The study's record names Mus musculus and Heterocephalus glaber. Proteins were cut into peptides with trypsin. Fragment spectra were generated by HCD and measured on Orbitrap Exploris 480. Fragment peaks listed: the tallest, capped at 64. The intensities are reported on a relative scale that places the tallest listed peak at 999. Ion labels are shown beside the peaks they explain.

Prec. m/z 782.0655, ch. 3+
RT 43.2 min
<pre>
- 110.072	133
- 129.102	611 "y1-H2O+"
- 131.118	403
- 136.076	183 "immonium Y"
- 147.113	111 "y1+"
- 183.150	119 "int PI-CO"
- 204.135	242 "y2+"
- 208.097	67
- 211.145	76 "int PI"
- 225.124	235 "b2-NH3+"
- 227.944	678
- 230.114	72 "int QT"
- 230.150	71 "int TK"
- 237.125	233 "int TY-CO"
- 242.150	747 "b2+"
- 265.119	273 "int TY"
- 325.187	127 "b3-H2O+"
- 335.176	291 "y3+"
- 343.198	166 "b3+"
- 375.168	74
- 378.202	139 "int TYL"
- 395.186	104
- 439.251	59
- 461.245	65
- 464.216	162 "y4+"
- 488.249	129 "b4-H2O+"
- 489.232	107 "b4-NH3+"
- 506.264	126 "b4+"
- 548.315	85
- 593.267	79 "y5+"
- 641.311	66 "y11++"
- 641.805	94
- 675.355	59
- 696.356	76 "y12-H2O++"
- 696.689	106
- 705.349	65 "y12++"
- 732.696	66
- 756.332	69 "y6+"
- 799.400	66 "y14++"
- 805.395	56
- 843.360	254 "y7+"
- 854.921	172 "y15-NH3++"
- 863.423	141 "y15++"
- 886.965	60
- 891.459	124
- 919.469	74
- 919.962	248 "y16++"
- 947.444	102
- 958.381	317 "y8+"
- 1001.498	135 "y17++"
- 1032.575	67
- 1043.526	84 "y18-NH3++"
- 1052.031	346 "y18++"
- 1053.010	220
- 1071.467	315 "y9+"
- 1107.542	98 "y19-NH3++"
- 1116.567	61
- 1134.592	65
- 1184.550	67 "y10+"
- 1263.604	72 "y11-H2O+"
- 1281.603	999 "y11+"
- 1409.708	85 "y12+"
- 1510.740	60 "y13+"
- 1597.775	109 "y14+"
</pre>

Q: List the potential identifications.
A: IQTYLQSTKPIIDSYEEMGK (confident, 99%)